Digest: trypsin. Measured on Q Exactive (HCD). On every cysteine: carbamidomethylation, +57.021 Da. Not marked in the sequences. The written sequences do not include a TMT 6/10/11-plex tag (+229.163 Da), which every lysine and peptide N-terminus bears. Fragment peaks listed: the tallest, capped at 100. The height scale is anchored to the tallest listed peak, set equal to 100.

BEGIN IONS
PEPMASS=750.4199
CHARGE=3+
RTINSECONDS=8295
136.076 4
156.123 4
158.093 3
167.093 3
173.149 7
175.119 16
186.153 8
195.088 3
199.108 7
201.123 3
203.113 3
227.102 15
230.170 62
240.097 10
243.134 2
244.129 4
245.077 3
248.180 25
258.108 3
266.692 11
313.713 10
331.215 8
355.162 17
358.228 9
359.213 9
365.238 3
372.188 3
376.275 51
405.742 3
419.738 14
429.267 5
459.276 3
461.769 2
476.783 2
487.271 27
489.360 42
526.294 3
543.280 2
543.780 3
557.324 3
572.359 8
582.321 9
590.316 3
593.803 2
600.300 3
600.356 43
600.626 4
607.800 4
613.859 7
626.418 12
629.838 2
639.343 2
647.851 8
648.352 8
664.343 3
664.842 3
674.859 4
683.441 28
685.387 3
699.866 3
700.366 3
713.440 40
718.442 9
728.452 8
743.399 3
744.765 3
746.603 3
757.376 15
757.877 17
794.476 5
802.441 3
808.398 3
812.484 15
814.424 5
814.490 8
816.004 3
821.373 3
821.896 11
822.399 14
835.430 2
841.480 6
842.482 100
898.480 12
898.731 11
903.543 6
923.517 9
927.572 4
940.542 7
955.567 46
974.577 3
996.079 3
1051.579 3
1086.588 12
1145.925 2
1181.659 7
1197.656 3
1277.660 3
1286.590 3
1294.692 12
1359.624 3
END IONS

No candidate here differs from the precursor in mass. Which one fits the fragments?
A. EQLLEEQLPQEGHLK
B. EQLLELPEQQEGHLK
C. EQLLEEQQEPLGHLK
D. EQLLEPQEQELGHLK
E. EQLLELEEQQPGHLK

It is B, EQLLELPEQQEGHLK. b and y ions matched: 12 for A, 16 for B, 10 for C, 10 for D and 13 for E.

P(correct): 99%
Peak annotations: 167.093 is internal-GH-CO, 195.088 is internal-GH, 199.108 is internal-PE-CO, 227.102 is internal-PE, 230.170 is cleaved tag, 240.097 is internal-EQ-H2O, 243.134 is internal-LE, 258.108 is internal-EQ, 313.713 is y3++, 331.215 is a1, 355.162 is internal-PEQ, 359.213 is b1, 376.275 is y1, 459.276 is a2, 461.769 is y6-H2O++, 487.271 is b2, 489.360 is y2, 526.294 is y7-NH3++, 572.359 is a3, 590.316 is y8-H2O++, 600.356 is b3, 626.418 is y3, 639.343 is y9-NH3++, 647.851 is y9++, 648.352 is y9++ isotope, 683.441 is y4, 713.440 is b4, 794.476 is y5-H2O, 812.484 is y5, 814.490 is a5, 842.482 is b5, 923.517 is y6-NH3, 927.572 is a6, 940.542 is y6, 955.567 is b6, 1051.579 is y7-NH3, 1181.659 is b8, 1277.660 is y9-NH3, 1294.692 is y9